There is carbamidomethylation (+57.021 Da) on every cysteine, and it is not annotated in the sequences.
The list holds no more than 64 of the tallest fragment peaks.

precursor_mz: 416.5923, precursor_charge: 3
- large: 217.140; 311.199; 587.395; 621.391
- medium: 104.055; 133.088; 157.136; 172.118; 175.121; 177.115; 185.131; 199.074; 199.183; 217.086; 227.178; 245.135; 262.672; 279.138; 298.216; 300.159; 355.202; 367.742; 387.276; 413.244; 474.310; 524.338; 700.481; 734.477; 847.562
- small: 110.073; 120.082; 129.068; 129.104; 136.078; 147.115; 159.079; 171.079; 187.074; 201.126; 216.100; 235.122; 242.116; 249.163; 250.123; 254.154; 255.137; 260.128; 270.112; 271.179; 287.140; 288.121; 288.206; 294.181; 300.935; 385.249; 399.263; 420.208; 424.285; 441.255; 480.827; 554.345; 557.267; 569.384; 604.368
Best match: TN(+0.98)AILLPHVIR
Confidence in the match: probable
Modified residues: deamidation on N2; Formula: C57H98N16O15; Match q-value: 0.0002; Precursor neutral mass: 1246.755 Da; Residues whose order the peaks leave open: T1-N2
Fragment ions:
imm. H: 110.073
y1: 175.121
b2-H2O: 199.074
b2: 217.086
a3: 260.128
y4 2+: 262.672
b3-H2O: 270.112
y2-NH3: 271.179
b3: 288.121
y2: 288.206
internal-AIL: 298.216
internal-N(+0.98)AI: 300.159
y5 2+: 311.199
y6 2+: 367.742
y3: 387.276
internal-N(+0.98)AIL: 413.244
y7 2+: 424.285
y8 2+: 480.827
y4: 524.338
y5-NH3: 604.368
y5: 621.391
y6: 734.477
y7: 847.562

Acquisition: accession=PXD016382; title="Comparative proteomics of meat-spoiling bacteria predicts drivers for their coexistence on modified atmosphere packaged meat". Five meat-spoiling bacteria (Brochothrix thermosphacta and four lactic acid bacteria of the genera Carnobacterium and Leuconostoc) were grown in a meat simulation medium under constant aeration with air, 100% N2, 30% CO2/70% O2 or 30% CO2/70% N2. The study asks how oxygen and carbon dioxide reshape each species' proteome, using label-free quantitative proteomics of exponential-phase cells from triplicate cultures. Recorded for this sample: material: bacterial cells; medium: meat simulation medium; time: exponential growth phase. Enzyme: trypsin. The spectra come from Q Exactive HF-X, and fragmentation was by HCD.